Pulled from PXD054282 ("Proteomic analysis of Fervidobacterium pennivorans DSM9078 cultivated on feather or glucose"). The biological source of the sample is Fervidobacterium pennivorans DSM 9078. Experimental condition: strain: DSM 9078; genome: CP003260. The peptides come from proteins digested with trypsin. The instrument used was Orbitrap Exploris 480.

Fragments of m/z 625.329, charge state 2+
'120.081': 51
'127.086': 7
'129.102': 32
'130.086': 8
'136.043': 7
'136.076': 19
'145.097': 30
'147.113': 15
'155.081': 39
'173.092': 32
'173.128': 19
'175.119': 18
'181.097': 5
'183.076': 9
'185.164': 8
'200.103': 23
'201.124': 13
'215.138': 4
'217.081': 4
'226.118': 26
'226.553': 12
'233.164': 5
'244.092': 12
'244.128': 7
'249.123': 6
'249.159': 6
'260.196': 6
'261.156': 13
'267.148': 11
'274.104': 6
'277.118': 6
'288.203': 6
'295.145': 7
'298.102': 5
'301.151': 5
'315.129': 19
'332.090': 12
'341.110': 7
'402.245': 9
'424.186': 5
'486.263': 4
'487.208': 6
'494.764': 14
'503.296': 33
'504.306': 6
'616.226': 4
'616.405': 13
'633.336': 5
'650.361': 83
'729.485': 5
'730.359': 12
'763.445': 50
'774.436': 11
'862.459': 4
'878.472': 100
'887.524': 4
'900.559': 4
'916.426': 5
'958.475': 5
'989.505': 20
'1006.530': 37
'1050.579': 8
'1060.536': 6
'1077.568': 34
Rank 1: ATAQDIFTNIR
Estimated confidence: very strong
Mods: none
Chemical formula: C54H88N16O18
Theoretical neutral mass: 1248.6463 Da
Measured neutral mass: 1248.643 Da
Annotated peaks: y(7) (878.472), y(5) (650.361), immonium F (120.081), y(6) (763.445), b(2)-H2O (155.081), y(8) (1006.530), y(9) (1077.568), y(4) (503.296), b(2) (173.092), a(2) (145.097), b(3)-H2O (226.118), internal-AQ (200.103), y(8)-NH3 (989.505), internal-AQD (315.129), y(1) (175.119), y(8)-H2O(2+) (494.764), internal-QD (244.092), y(3) (402.245), b(3) (244.128), y(2) (288.203), internal-FT (249.123), y(9)-NH3 (1060.536), y(5)-NH3 (633.336), internal-TAQ (301.151), y(4)-NH3 (486.263)